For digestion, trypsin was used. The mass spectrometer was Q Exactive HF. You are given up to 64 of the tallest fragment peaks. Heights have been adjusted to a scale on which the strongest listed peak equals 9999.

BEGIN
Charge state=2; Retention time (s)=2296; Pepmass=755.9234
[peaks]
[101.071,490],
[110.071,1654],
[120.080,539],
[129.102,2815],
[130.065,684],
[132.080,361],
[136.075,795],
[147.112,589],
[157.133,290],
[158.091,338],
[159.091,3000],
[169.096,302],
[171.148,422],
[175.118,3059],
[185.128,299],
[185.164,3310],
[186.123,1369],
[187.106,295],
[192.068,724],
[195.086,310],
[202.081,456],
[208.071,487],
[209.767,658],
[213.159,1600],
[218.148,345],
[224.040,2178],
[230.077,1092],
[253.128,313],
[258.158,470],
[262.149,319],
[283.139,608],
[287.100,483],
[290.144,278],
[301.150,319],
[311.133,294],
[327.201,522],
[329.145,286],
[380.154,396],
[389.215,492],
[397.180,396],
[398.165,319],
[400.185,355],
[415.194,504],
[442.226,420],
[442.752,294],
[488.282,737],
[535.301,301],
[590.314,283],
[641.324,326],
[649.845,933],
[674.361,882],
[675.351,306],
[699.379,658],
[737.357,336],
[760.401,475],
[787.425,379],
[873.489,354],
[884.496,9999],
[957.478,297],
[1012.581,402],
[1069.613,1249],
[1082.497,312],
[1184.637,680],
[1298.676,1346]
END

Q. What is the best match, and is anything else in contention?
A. LVNDGKPLWVVDR
Chance of being right: 99%

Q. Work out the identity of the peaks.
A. {"158.091": "y1-NH3", "159.091": "Imm-W", "175.118": "y1", "185.164": "a2", "186.123": "internal GK", "202.081": "internal ND-CO", "213.159": "b2", "230.077": "internal ND", "290.144": "y2", "301.150": "internal DGK", "327.201": "b3", "329.145": "internal VND", "389.215": "y3", "415.194": "internal NDGK", "442.226": "b4", "442.752": "y7 2+", "488.282": "y4", "641.324": "y11-NH3 2+", "649.845": "y11 2+", "674.361": "y5", "699.379": "y12 2+", "884.496": "y7", "1012.581": "y8", "1069.613": "y9", "1184.637": "y10", "1298.676": "y11"}

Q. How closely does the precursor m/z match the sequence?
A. The m/z calculates to 755.9225, so the error is +1.2 ppm.

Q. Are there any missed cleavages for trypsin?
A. There are none.

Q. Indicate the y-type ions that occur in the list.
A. y1, y2, y3, y4, y5, y7, y8, y9, y10, y11 and y12.